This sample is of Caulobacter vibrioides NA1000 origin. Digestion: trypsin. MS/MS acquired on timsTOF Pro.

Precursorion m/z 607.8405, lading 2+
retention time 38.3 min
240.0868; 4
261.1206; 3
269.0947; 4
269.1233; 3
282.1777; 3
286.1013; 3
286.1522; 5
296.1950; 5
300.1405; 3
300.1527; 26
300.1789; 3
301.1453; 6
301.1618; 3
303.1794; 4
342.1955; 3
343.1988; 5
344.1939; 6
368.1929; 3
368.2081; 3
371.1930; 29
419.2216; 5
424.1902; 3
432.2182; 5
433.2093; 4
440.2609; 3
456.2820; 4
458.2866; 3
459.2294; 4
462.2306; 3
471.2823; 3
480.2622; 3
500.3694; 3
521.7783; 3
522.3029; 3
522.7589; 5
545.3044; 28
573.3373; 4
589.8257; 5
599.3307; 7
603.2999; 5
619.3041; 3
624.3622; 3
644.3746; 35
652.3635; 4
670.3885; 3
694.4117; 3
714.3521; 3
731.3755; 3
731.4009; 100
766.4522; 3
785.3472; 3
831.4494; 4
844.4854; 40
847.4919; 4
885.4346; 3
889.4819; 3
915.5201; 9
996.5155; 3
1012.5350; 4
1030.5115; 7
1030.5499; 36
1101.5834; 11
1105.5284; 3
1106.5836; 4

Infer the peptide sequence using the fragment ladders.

Given a precursor m/z of 607.8405 and a charge of 2+, the neutral mass equals 1213.666 Da.

y ions read from the C-terminal end; the starting point is water plus a proton (19.018):
y2 303.1794: +284.1616 = perhaps Q + R (order unknown)
y3 432.2182: +129.0388 = E
y4 545.3044: +113.0862 = L/I
y5 644.3746: +99.0702 = V
y6 731.4009: +87.0263 = S
y7 844.4854: +113.0845 = L/I
y8 915.5201: +71.0347 = A
y9 1030.5499: +115.0298 = D
y10 1101.5834: +71.0335 = A
The whole peptide (MH+) lies 113.09 above the last y ion, matching L/I

b ladder, read from the N-terminal end, beginning with a proton (1.007):
b ion 300.1527: +299.1454 = perhaps L/I + W (order unknown)
b ion 371.1930: +71.0403 = A
b ion 670.3885: +299.1955 = residues not identified by this step

Sequence with mass gaps: LADALSVLE(284.1616 Da). L stands for leucine or isoleucine, which have the same mass.

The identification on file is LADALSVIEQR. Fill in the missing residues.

QR accounts for the 284.1616 gap (calc. 284.160).
Peptide mass: 1213.667 Da (calculated).

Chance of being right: 0.99
Fragment matches: 286.1522 y2-NH3; 300.1527 b3; 303.1794 y2; 343.1988 a4; 371.1930 b4; 432.2182 y3; 545.3044 y4; 599.3307 precursor-NH3++; 644.3746 y5; 652.3635 b7-H2O; 670.3885 b7; 731.4009 y6; 844.4854 y7; 915.5201 y8; 1012.5350 y9-H2O; 1030.5499 y9; 1101.5834 y10